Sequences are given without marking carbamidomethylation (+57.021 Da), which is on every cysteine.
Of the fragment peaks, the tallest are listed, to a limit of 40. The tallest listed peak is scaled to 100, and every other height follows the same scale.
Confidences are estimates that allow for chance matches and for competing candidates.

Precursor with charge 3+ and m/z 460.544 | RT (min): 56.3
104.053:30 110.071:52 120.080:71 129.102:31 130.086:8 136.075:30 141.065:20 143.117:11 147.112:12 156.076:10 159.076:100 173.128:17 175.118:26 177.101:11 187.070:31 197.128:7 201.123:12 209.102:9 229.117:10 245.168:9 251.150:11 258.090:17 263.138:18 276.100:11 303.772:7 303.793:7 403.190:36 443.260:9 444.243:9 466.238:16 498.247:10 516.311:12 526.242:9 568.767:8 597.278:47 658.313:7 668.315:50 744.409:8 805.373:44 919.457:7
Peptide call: DAGSMLHAMFSGR 99%
PTMs: none
Molecular formula: C57H90N18O18S2
Cleavages seen: 7 of 12
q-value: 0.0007
Order not shown by the fragments: D1-A2, S4-L6, F10-G12
Interpreted peaks:
104.053 Imm-M
110.071 Imm-H
120.080 Imm-F
159.076 a2+
175.118 y1+
187.070 b2+
209.102 internal HA
251.150 internal LH
258.090 internal GSM-H2O
276.100 internal GSM
403.190 y7++
466.238 y4+
568.767 y10++
597.278 y5+
668.315 y6+
805.373 y7+

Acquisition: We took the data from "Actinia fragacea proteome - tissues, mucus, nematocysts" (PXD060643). Species sampled: Actinia fragacea. Sample details: extract: SDT buffer protein extract, trypsin digest. Digested with trypsin. The measurements used Q Exactive HF as the mass spectrometer and HCD for fragmentation.